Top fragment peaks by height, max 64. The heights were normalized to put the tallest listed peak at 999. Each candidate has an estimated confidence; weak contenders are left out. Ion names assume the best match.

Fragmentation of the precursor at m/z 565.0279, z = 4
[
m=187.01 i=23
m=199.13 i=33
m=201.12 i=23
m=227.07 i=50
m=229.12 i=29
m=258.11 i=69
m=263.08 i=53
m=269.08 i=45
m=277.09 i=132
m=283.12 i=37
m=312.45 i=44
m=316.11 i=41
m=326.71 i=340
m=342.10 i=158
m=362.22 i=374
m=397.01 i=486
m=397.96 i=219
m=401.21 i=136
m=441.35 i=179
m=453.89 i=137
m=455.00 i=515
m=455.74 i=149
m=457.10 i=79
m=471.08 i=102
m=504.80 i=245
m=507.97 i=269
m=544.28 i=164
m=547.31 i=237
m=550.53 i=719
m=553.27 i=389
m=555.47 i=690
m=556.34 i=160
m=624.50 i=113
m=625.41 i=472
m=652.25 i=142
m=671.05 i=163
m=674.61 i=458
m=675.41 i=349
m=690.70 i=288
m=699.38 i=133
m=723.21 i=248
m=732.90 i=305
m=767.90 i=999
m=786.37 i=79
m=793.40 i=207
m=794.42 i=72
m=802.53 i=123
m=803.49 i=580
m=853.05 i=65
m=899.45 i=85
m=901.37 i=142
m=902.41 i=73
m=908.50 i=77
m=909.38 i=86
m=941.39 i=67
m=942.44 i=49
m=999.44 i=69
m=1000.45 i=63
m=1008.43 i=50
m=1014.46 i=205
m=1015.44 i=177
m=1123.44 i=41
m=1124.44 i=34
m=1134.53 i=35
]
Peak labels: y3 +GYR[Label:13C(6)] 401.21 | y3++ 201.12 | y6 +PYK[Label:2H(4)] 793.40 | y7 +D 908.50 | y9 +PE 1134.53 | y10++ +D 625.41 | y11++ +V 674.61 | y12++ +W 767.90 | y13++ +A 803.49 | y14++ +V 853.05 | b2 +HM 269.08 | b4 +FH 553.27 | b4++ 277.09 | b5 +V 652.25 | b5++ 326.71 | b6 +A 723.21 | b6++ 362.22 | b7 +W 909.38 | b8 +V 1008.43 | b8++ 504.80 | b9 +D 1123.44 | b12++ +PED 732.90 | y7++ or b7++ 455.00 | y6 isotope 794.42 | b9 isotope 1124.44
Assignment: HMFHVAWVDPEDPYK[Label:2H(4)]GYR[Label:13C(6)] [firm]
Mods: a SILAC label on K15 and a heavy SILAC label on R18 | Calculated mass: 2256.0820 Da | Bonds covered: 10 of 17 | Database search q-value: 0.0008 | Organism: Homo sapiens | Residues the ladder does not order: H1-M2, F3-H4, P10-E11, P13-K15, G16-R18

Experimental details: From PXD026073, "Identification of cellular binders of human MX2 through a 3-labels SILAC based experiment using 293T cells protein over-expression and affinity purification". organism=Homo sapiens. The protease used was trypsin. MS instrument: LTQ Orbitrap Velos. Fragments were measured at unit resolution, so match them within 0.5 m/z.